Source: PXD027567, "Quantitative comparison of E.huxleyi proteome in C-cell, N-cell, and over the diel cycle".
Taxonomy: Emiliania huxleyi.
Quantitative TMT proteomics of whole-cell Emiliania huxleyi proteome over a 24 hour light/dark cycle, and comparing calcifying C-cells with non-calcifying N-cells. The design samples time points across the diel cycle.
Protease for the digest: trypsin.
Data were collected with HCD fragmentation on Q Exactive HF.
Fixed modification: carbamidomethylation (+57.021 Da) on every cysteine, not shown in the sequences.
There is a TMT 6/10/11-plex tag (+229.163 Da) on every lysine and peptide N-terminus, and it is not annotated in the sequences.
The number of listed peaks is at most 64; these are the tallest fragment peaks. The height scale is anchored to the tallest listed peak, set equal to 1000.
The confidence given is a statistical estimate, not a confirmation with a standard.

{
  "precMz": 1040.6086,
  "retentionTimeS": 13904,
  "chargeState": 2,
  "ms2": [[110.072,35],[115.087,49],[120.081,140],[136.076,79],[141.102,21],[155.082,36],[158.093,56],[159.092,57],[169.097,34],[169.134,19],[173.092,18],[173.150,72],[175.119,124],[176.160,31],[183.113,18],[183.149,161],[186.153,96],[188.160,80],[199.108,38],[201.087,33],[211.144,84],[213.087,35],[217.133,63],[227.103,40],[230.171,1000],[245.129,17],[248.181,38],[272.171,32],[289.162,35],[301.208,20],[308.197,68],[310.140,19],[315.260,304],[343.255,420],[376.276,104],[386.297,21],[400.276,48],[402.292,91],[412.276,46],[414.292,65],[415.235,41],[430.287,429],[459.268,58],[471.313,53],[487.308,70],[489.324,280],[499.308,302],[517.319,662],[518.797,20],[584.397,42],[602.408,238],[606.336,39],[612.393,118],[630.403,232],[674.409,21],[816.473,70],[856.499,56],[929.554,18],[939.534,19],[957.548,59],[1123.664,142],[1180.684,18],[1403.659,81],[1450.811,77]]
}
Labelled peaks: {"175.119": "y1 +R", "289.162": "y3 +GG", "459.268": "y5 +GI", "606.336": "y6 +F", "816.473": "y8 +PL", "929.554": "y9 +L", "1123.664": "y11 +PP", "1450.811": "y14 +PET", "343.255": "b1 +L", "430.287": "b2 +S", "517.319": "b3 +S", "630.403": "b4 +L", "856.499": "b6 +PE", "957.548": "b7 +T", "158.093": "y1-17", "412.276": "b2-18", "499.308": "b3-18", "612.393": "b4-18", "939.534": "b7-18", "315.260": "a1", "402.292": "a2", "489.324": "a3", "602.408": "a4", "183.149": "internal-LP-28", "199.108": "internal-TP", "211.144": "internal-LP", "227.103": "internal-PE", "308.197": "internal-PPL", "415.235": "internal-PLFG", "120.081": "F immonium", "230.171": "tag ion"}
Candidate: LSSLPETPPLPLFGIGGR
Confidence: 99%
Modifications: only the fixed ones
Theoretical neutral mass: 2079.1931 Da
Matched intensity: 79%
Cleavages seen: 12 of 17
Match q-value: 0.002
Source protein: ATP synthase O subunit mitochondrial (EMIHUDRAFT_456269, R1D9U1)
Protein's organism: Emiliania huxleyi
Measured neutral mass: 2079.203 Da
Stretches of unproven order: P5-E6, P11-L12, G14-I15